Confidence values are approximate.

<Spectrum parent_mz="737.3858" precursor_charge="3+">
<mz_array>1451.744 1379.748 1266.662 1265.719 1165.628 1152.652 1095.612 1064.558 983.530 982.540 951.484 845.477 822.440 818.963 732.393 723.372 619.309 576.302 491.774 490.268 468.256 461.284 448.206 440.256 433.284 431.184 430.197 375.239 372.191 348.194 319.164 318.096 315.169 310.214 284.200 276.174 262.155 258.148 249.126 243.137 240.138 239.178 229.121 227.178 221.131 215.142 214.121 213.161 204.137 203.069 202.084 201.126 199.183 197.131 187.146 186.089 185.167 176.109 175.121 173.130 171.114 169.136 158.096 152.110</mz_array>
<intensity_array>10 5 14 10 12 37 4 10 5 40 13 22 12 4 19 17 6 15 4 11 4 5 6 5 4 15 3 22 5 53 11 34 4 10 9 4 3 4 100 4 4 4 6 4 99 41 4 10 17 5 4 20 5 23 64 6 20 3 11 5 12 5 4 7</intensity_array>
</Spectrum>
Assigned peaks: no assignments
Assignment: no peptide assigned

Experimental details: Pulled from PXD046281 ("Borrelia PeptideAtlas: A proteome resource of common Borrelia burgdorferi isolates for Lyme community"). The sample material stems from Borreliella burgdorferi.